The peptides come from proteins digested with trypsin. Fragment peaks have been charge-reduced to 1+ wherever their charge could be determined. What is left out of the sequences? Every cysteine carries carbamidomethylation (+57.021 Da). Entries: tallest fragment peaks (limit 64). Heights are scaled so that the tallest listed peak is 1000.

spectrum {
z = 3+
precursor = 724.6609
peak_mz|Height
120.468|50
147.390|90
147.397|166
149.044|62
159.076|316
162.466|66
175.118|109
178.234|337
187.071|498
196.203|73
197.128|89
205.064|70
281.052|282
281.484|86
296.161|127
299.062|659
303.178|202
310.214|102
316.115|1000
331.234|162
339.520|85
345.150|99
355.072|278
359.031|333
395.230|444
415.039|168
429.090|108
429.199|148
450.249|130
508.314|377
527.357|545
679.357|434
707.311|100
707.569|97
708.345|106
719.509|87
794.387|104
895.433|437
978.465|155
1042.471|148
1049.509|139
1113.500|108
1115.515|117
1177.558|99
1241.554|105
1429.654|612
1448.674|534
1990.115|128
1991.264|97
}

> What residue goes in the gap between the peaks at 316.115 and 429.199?
The residue mass of leucine or isoleucine (L/I) is 113.084, which matches the gap of 113.084.

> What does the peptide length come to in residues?
Its length is 20 residues.

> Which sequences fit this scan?
DAEIVGM[+15.9949]AQQAM[+15.9949]TDTQFGAR
Estimated probability: 99%

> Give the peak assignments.
mz,ion
316.115,b3
187.071,b2
895.433,y8
679.357,y6
159.076,a2
303.178,y3
978.465,y9-CH4SO
429.199,b4
1042.471,y9
1049.509,y10-CH4SO
450.249,y4
175.118,y1
1113.500,y10
1241.554,y11
794.387,y7
1177.558,y11-CH4SO